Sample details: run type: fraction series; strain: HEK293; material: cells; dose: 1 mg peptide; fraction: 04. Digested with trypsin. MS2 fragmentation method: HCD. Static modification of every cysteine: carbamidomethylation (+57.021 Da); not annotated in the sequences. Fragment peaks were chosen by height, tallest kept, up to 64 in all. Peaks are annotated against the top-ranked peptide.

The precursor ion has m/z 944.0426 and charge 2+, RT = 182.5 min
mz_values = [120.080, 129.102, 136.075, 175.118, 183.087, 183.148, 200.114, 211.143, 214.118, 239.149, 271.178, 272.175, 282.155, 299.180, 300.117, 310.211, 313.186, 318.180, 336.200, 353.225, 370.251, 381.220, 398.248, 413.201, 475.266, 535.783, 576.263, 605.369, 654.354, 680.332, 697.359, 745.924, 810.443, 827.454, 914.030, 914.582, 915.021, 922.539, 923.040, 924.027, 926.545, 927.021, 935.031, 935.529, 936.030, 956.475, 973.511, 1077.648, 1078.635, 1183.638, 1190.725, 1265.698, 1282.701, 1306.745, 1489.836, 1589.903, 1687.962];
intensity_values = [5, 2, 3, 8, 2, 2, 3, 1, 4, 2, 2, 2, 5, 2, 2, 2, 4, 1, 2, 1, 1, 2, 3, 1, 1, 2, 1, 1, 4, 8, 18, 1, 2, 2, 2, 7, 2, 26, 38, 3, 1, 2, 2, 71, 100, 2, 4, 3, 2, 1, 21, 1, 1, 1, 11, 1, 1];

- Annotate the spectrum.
  175.12	y1 +R
605.37	y5
914.58	y8 +PLV
1077.65	y9 +Y
1190.73	y10 +L
1489.84	y13 +PSD
1687.96	y15 +VV
200.11	b1 +(+43.01)-R
299.18	b2 +V
398.25	b3 +V
697.36	b6 +PSD
810.44	b7 +L
973.51	b8 +Y
535.78	b9(2+) +P
1183.64	b10 +L
1282.70	b11 +V
271.18	y2-17
475.27	y4-17
282.16	b2-17
381.22	b3-17
680.33	b6-17
956.48	b8-17
1265.70	b11-17
370.25	a3
935.03	precursor-18(2+)
935.53	precursor-17(2+)
183.15	PL-28 internal
211.14	PL internal
300.12	PSD internal
310.21	PLV internal
318.18	LGF internal
413.20	PSDL internal
576.26	PSDLY internal
120.08	immonium F
136.08	immonium Y
936.03	precursor-17(2+)+i

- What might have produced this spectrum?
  {"(+43.01)-RVVPSDLYPLVLGFLR": "confident, 99%"}

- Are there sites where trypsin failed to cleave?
  The count is 1, after R1.

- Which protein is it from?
  Nucleolar and coiled-body phosphoprotein 1 (NOLC1, Q14978), residues 8 to 23.